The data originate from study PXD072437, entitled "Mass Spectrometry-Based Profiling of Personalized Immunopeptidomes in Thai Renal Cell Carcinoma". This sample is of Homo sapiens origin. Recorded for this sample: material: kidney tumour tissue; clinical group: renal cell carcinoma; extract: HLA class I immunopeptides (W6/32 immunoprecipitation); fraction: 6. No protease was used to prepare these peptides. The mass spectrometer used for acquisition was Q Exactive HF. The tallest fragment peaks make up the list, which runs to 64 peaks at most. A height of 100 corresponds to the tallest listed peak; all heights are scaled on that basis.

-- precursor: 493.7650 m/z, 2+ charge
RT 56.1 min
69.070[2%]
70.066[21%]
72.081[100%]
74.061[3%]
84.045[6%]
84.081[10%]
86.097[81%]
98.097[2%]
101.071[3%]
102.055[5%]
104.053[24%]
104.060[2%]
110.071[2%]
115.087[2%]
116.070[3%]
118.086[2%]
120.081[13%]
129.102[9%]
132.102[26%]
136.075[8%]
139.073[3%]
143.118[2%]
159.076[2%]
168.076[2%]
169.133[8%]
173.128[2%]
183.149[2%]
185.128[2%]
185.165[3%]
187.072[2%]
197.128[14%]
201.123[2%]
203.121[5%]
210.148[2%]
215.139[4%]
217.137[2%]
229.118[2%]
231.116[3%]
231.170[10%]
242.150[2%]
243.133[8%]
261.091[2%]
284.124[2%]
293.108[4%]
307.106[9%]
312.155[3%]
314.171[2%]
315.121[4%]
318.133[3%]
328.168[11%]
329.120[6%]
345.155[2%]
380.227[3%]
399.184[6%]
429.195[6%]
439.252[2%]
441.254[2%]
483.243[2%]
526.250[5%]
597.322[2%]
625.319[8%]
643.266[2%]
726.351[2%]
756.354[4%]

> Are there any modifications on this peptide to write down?
No, none to report.

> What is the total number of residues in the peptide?
The peptide has 9 residues.

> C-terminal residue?
That is leucine or isoleucine (L/I).

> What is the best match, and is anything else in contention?
1. IEADPVMVL 99%

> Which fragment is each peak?
mz,ion
72.081,immonium V
86.097,immonium L/I
132.102,y1
104.053,immonium M
70.066,immonium P
197.128,int(PV)
328.168,int(PVM)
231.170,y2
243.133,b2
169.133,int(PV-CO)
625.319,b6
429.195,b4
84.045,immonium E-H2O
203.121,int(VM-CO)
102.055,immonium E
526.250,b5
215.139,a2
756.354,b7
231.116,int(VM)
312.155,int(DPV)
187.072,int(AD)
284.124,int(ADP)
159.076,int(AD-CO)
597.322,a6
314.171,b3

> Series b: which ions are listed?
b2, b3, b4, b5, b6 and b7.

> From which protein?
Protein SCAI (SCAI, Q8N9R8), residues 235 to 243.

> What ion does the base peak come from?
m/z 72.081 is assigned as immonium V, that is, the immonium ion of valine.